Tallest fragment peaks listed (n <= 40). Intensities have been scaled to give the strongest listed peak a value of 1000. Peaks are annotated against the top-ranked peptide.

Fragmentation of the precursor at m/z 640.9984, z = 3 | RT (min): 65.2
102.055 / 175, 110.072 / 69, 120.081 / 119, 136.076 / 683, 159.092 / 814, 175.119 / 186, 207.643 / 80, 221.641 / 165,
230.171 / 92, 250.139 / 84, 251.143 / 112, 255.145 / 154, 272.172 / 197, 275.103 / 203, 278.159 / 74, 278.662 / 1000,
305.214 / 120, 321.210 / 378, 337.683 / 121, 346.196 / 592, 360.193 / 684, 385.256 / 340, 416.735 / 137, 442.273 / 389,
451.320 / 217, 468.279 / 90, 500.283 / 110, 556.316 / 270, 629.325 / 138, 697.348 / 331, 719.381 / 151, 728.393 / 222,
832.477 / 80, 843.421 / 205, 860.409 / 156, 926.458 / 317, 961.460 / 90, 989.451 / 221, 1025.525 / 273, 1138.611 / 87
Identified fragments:
y1 175.12
y2 272.17
y3 385.26
y4 500.28
y5 629.33
y6 728.39
y7 843.42
b1 442.27
b1++ 221.64
b2 556.32
b2++ 278.66
b3 719.38
b3++ 360.19
b4++ 416.74
y2-NH3 255.15
y8-CH4SO 926.46
y9-CH4SO 1025.53
y10-CH4SO 1138.61
imm(E) 102.06
imm(H) 110.07
imm(Y) 136.08
intact tag 305.21
Peptide call: (tmtpro)-HNYLVM(ox)DVEDIPR
ID confidence: 0.99
Other candidates: n/a
Mods: a TMTpro tag on the N-terminus and oxidation on M6
Error: -0.1 ppm
Explained intensity: 61%
Observed mass: 1919.973 Da
Order not shown by the fragments: V5-M6

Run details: The sample was prepared from Arabidopsis thaliana. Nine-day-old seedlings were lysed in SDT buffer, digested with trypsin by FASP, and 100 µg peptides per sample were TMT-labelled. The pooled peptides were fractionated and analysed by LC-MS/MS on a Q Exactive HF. Sample conditions: material: seedlings; medium: MS solid medium. Protease: trypsin. MS instrument: Q Exactive HF | fragmentation: HCD.